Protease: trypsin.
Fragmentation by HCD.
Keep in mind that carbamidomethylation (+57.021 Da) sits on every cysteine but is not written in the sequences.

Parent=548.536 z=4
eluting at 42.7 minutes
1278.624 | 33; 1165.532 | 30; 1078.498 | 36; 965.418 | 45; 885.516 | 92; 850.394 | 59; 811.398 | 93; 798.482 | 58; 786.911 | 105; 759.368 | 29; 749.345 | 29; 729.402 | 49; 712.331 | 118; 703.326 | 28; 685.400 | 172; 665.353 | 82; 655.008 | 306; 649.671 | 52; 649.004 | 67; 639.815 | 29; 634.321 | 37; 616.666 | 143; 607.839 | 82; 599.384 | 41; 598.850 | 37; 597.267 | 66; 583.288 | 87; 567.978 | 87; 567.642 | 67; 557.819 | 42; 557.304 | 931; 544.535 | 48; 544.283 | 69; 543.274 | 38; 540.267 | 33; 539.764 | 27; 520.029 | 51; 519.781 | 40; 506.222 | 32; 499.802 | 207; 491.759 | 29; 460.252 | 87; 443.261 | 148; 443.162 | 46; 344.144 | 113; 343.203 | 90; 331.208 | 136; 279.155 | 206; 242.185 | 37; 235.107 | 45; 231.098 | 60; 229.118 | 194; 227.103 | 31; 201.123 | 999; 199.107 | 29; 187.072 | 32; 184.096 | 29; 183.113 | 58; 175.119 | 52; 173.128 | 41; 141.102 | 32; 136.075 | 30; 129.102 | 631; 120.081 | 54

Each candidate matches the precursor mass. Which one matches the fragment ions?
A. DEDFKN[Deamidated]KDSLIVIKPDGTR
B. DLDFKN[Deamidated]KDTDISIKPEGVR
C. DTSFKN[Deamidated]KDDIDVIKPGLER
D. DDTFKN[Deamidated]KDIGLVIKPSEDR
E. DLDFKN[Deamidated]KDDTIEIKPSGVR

B. Ion matches (b and y): 5 for A, 22 for B, 2 for C, 6 for D and 15 for E.

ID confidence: 0.99
Marked peaks: 201.123 a2 | 557.304 y5 | 655.008 y17^3+ | 499.802 y9^2+ | 279.155 y5^2+ | 229.118 b2 | 685.400 y6 | 443.261 y8^2+ | 616.666 y16^3+ | 331.208 y3 | 344.144 b3 | 786.911 y14^2+ | 885.516 y8 | 343.203 y6^2+ | 460.252 y4 | 567.978 y15^3+ isotope | 607.839 y11^2+ | 665.353 y12^2+ | 544.283 precursor-NH3^4+ | 567.642 y15^3+ | 597.267 b10^2+ | 798.482 y7 | 120.081 imm. F | 175.119 y1 | 520.029 y18^4+ isotope | 729.402 y13^2+ | 544.535 precursor-NH3^4+ isotope | 519.781 y18^4+ | 242.185 internal IK | 1078.498 b9 | 506.222 internal DFKN[Deamidated] | 187.072 internal EG | 227.103 internal PE | 199.107 internal PE-CO